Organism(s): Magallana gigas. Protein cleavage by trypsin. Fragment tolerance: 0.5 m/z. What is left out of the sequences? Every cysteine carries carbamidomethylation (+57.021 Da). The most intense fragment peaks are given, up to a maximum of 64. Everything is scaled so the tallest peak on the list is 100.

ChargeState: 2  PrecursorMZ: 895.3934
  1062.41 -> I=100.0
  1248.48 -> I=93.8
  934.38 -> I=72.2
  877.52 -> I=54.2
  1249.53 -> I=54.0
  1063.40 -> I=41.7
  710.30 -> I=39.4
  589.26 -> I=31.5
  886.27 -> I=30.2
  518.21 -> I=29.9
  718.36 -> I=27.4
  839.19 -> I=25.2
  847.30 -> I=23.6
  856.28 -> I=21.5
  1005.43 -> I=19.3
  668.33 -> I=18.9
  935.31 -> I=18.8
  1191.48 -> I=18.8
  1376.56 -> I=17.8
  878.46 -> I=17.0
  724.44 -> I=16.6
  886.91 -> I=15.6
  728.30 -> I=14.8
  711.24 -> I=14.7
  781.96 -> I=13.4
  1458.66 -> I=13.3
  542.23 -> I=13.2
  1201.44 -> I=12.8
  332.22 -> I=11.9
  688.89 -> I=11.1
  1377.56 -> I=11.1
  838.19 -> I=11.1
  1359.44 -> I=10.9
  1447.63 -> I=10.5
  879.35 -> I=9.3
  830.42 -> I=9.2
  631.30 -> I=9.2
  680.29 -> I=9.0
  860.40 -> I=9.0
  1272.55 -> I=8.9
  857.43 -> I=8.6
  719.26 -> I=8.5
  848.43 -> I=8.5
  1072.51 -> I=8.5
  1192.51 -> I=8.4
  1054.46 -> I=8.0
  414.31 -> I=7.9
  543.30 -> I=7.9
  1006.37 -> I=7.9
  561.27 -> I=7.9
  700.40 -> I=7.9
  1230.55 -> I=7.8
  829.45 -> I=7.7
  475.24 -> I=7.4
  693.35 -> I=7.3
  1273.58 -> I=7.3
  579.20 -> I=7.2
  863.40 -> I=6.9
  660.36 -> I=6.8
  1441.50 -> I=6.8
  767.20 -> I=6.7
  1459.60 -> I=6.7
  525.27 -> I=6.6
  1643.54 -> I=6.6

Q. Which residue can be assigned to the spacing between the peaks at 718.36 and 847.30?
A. The residue mass of glutamate (E) is 129.04, which matches the gap of 128.94.

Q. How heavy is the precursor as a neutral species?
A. 1788.772 Da = 2 × (m/z − 1.00728).

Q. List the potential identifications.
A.
1. INDAQGEGASEEAGEGQK (confidence 99%)

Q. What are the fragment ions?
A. 332.22 (y3) | 414.31 (b4) | 518.21 (y5) | 525.27 (b5-NH3) | 542.23 (b5) | 589.26 (y6) | 688.89 (y14(2+)) | 710.30 (b7-H2O) | 718.36 (y7) | 719.26 (y7 13C) | 724.44 (y15(2+)) | 728.30 (b7) | 767.20 (b8-H2O) | 781.96 (y16(2+)) | 829.45 (y8-H2O) | 847.30 (y8) | 848.43 (y8 13C) | 856.28 (b9) | 857.43 (b9 13C) | 886.27 (parent-H2O(2+)) | 934.38 (y9) | 935.31 (y9 13C) | 1005.43 (y10) | 1006.37 (y10 13C) | 1054.46 (b11-H2O) | 1062.41 (y11) | 1063.40 (y11 13C) | 1072.51 (b11) | 1191.48 (y12) | 1192.51 (y12 13C) | 1201.44 (b12) | 1230.55 (y13-H2O) | 1248.48 (y13) | 1249.53 (y13 13C) | 1272.55 (b13) | 1273.58 (b13 13C) | 1359.44 (y14-NH3) | 1376.56 (y14) | 1377.56 (y14 13C) | 1441.50 (b15-NH3) | 1447.63 (y15) | 1458.66 (b15) | 1459.60 (b15 13C) | 1643.54 (b17)

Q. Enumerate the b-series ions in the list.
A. b4, b5, b7, b9, b11, b12, b13, b15 and b17.

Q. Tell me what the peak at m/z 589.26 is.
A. Ion y6 is the peak at m/z 589.26: the last 6 residues (AGEGQK), charge 1+.

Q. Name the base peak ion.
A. The peak at m/z 1062.41 is assigned to y11, which represents the last 11 residues (GASEEAGEGQK), charge 1+.

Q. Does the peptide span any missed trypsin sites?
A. Zero missed sites.